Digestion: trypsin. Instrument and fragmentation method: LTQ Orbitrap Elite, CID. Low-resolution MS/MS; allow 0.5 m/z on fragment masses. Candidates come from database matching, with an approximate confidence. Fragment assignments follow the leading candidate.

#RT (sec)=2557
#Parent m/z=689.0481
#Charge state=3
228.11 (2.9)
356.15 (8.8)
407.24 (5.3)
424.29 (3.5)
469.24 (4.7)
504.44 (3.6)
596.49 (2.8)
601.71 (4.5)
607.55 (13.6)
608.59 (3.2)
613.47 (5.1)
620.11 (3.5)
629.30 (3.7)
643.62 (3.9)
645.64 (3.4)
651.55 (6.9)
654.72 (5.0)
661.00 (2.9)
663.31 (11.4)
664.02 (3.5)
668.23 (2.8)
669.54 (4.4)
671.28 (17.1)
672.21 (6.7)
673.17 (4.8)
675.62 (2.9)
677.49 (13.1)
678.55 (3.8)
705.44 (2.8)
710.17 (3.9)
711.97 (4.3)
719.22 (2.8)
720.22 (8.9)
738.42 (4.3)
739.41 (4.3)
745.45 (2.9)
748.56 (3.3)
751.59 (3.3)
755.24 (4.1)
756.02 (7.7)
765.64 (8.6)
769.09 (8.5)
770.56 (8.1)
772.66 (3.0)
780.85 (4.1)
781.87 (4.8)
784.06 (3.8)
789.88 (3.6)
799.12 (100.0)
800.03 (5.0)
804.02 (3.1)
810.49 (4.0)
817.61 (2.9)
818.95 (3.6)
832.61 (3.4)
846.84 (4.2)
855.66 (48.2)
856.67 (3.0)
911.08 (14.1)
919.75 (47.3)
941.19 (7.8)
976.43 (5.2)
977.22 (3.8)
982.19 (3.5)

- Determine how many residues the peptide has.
  19 amino acid residues.

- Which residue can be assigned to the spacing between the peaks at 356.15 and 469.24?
  Peak-to-peak difference 113.09; matches leucine or isoleucine (L/I), residue mass 113.08.

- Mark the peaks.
  b2 at 228.11; b3 at 356.15; b4 at 469.24; y5 at 596.49; y17-H2O+++ at 607.55; y12++ at 663.31; y13++ at 720.22; y14++ at 770.56; y15++ at 799.12; y16++ at 855.66; y17++ at 919.75

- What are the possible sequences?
  * LNQIGTLSETLDAIHLAQK - 99%

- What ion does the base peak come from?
  Ion: y15++. m/z: 799.12. Corresponds to the last 15 residues (GTLSETLDAIHLAQK), charge 2+.

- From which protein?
  Enolase (eno, Q4AA88, Mesomycoplasma hyopneumoniae), residues 360 to 378.

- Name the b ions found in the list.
  b2, b3 and b4.

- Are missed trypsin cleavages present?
  No missed cleavages.